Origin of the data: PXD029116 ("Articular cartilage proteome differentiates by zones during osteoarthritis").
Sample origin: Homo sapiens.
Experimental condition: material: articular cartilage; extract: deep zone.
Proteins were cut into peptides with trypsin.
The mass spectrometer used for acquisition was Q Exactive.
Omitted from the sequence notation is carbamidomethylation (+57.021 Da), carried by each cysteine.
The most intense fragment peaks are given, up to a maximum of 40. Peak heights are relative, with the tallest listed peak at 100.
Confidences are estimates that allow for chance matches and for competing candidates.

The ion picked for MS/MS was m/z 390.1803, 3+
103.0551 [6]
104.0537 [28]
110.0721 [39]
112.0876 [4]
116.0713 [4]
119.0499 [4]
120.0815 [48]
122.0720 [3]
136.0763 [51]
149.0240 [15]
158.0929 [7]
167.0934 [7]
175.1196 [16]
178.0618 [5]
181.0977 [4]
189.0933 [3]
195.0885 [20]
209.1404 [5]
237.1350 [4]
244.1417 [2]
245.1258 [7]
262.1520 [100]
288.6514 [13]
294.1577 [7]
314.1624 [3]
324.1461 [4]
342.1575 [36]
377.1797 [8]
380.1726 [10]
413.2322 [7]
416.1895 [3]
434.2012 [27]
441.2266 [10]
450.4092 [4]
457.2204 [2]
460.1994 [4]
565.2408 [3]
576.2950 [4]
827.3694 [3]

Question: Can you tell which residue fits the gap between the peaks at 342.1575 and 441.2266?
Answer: The peaks are 99.0691 apart, matching valine (V) with residue mass 99.0684.

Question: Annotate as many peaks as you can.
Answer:
mz,ion
175.1196,y1+ +R
262.1520,y2+ +S
377.1797,y3+ +N(+0.98)
189.0933,y3++
434.2012,y4+ +G
565.2408,y5+ +M
827.3694,y7+ +VY
342.1575,b3+ +FGH
441.2266,b4+ +V
158.0929,y1-NH3+
244.1417,y2-H2O+
245.1258,y2-NH3+
416.1895,y4-H2O+
324.1461,b3-H2O+
314.1624,a3+
413.2322,a4+
167.0934,int GH-CO
195.0885,int GH
209.1404,int HV-CO
237.1350,int HV
294.1577,int GHV
457.2204,int GHVY
104.0537,immonium M
110.0721,immonium H
112.0876,immonium R-NH3
120.0815,immonium F
136.0763,immonium Y

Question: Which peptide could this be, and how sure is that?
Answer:
  FGHVYMGN(+0.98)SR 99%

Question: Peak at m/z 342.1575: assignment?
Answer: It is b3+ at m/z 342.1575: the first 3 residues (FGH), charge 1+.

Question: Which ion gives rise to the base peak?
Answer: For m/z 262.1520, the assignment is y2+: the last 2 residues (SR), charge 1+.